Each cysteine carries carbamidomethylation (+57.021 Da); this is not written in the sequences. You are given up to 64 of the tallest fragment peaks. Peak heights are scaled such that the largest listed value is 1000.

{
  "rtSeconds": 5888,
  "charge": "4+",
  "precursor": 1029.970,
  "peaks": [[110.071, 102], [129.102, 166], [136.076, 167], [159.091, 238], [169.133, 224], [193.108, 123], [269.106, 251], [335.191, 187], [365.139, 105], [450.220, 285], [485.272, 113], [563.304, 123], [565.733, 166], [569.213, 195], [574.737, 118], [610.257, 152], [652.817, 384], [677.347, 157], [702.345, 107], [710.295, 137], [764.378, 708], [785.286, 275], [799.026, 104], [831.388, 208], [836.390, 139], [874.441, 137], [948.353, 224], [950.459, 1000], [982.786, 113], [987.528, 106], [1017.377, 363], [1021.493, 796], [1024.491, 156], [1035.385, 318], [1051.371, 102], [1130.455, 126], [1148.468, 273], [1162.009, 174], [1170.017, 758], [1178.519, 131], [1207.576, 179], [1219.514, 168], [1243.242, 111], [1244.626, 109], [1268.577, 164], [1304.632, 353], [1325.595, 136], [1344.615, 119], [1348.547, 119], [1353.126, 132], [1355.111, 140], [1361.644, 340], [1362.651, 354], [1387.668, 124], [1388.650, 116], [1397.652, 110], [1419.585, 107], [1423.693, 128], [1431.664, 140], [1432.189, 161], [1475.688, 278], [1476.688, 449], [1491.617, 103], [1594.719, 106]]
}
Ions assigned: 950.459: y8; 1021.493: y9; 764.378: y7; 1476.688: y13 isotope; 652.817: y11^2+; 1017.377: b9-H2O; 1362.651: y12 isotope; 1304.632: y11; 1361.644: y12; 1035.385: b9; 450.220: y4; 1475.688: y13; 785.286: b7; 1148.468: b10; 269.106: b2; 948.353: b8; 569.213: b5; 335.191: y3; 1207.576: y10; 1219.514: b11; 136.076: imm. Y; 565.733: b10-H2O^2+; 129.102: y1-H2O; 677.347: y6; 610.257: b11^2+; 710.295: b13^2+; 1130.455: b10-H2O; 563.304: y5; 1344.615: y12-NH3; 1348.547: b12; 574.737: b10^2+; 1419.585: b13; 365.139: b3-H2O; 110.071: imm. H
Peptide: HMNADTDYSIAEAAFNK(ac)GETAM(ox)TINGPWAWSNIDTSK selected as M+1, probability 90%; or HMNADTDYSIAEAAFNK(ac)GETAM(ox)TIN(deam)GPWAWSNIDTSK, probability 5%
Formula: C178H263N47O62S2; Bond coverage: 20 of 36; From protein: Maltose/maltodextrin-binding periplasmic protein (malE, P0AEX9); Residues: 229-265; Measured neutral mass: 4115.851 Da (M+1 peak)

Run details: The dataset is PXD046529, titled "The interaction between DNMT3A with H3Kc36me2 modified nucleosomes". This sample is of Homo sapiens origin. Cross-linking mass spectrometry of recombinant DNMT3A1 (residues 1-427) bound to H3Kc36me2-modified nucleosomes, to map the interfaces between the methyltransferase and the nucleosome. All runs come from one cross-linked complex and are repeat injections or replicates, with no condition groups. The sample: material: recombinant DNMT3A1 (1-427) in complex with H3Kc36me2 nucleosomes; treatment: EDC/sulfo-NHS cross-linking; extract: gel bands above DNMT3A1 1-427, tryptic digest. Protease for the digest: trypsin. Which instrument? Orbitrap Fusion Lumos.